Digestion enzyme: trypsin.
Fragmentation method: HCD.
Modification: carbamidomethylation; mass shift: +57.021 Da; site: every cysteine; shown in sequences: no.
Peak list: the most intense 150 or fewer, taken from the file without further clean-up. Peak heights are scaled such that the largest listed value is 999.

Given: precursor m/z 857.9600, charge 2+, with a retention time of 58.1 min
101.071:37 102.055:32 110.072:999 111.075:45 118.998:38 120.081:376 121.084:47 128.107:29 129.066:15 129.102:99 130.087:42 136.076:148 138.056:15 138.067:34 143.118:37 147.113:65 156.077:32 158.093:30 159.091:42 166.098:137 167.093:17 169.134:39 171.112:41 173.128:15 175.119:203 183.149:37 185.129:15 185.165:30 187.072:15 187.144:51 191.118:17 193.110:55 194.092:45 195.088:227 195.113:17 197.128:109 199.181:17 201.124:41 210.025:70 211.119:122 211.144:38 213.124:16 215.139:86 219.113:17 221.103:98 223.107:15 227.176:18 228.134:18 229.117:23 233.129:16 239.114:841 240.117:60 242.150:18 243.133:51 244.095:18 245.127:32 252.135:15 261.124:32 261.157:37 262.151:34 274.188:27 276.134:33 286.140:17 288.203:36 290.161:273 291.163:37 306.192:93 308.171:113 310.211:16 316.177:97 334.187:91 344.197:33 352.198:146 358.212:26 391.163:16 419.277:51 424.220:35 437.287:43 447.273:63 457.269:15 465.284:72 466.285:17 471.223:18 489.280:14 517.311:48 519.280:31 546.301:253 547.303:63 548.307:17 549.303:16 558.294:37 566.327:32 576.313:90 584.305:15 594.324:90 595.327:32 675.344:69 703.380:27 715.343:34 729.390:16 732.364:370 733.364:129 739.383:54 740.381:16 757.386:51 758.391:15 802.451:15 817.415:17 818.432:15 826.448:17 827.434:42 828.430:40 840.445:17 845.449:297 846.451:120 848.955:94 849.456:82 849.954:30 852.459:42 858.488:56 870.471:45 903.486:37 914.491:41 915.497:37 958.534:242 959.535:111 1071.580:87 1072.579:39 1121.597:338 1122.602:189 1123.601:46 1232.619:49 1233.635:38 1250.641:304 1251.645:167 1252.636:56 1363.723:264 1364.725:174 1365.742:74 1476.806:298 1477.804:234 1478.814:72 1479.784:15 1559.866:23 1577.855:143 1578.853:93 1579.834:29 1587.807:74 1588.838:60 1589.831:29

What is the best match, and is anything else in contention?
HTLLEYLLGEGNLSR
Confidence: very strong, 99%

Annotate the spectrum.
102.055: imm(E), 110.072: imm(H), 111.075: imm(H) M+1, 136.076: imm(Y), 143.118: int(LG-28), 158.093: y1-17, 171.112: int(LG), 173.128: int(LS-28), 175.119: y1, 187.072: int(GE), 187.144: int(TL-28), 197.128: int(TL-18), 199.181: int(LL-28), 201.124: int(LS), 211.119: a2, 215.139: int(TL), 221.103: b2-18, 227.176: int(LL), 228.134: int(NL), 239.114: b2, 240.117: b2 M+1, 243.133: int(LE), 244.095: int(GEG), 245.127: y2-17, 262.151: y2, 334.187: b3-18, 352.198: b3, 358.212: y3-17, 437.287: a4, 447.273: b4-18, 457.269: int(TLLE), 465.284: b4, 466.285: b4 M+1, 489.280: y4, 519.280: int(LLEY), 546.301: y5, 547.303: y5 M+1, 548.307: y5 M+2, 566.327: a5, 576.313: b5-18, 594.324: b5, 595.327: b5 M+1, 675.344: y6, 715.343: y7-17, 729.390: a6, 732.364: y7, 733.364: y7 M+1, 739.383: b6-18, 740.381: b6-18 M+1, 757.386: b6, 758.391: b6 M+1, 827.434: y8-18, 828.430: y8-18 M+1, 845.449: y8, 846.451: y8 M+1, 848.955: p-18^2, 849.456: p-18^2 M+1, 849.954: p-18^2 M+2, 852.459: b7-18, 870.471: b7, 958.534: y9, 959.535: y9 M+1, 1121.597: y10, 1122.602: y10 M+1, 1123.601: y10 M+2, 1232.619: y11-18, 1250.641: y11, 1251.645: y11 M+1, 1363.723: y12, 1364.725: y12 M+1, 1476.806: y13, 1477.804: y13 M+1, 1478.814: y13 M+2, 1577.855: y14, 1578.853: y14 M+1

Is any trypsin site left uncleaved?
Zero missed sites.

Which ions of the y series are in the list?
y1, y2, y4, y5, y6, y7, y8, y9, y10, y11, y12, y13 and y14.

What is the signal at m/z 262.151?
The peak at m/z 262.151 is assigned to y2, which represents the last 2 residues (SR), charge 1+.